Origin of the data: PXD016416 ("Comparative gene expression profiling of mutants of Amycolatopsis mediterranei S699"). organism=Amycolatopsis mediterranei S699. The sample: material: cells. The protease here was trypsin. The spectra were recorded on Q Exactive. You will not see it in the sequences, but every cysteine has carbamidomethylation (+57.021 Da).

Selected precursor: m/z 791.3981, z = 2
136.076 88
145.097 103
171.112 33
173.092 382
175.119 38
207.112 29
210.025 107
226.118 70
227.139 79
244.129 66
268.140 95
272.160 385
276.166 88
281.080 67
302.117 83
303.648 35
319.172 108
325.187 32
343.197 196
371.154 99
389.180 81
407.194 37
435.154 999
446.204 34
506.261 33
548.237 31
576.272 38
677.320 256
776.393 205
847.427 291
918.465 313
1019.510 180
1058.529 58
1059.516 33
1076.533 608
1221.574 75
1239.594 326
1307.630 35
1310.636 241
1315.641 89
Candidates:
1. TAVAYGTAAVTQEGSR (0.99)
Calculated monoisotopic mass: 1580.7794 Da; Mass error: +1.4 ppm; Intensity explained: 67%; Bonds covered: 12 of 15; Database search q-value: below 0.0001; Protein: 1-phosphofructokinase (RAM_22920, A0A9R0U9R6); Position in protein: 271-286; Precursor neutral mass: 1580.782 Da; Residues whose order the peaks leave open: T1-A2, Q12-E13, G14-S15
What each peak is:
1076.53: y(11)
272.16: b(3)
173.09: b(2)
1239.59: y(12)
918.47: y(9)
847.43: y(8)
677.32: y(6)
1310.64: y(13)
776.39: y(7)
343.20: b(4)
1019.51: y(10)
319.17: y(3)
145.10: a(2)
136.08: Imm-Y
1221.57: y(12)-H2O
226.12: int. TAA-H2O
244.13: int. TAA
1058.53: y(11)-H2O
576.27: y(5)
175.12: y(1)
506.26: b(5)
171.11: int. AV
325.19: b(4)-H2O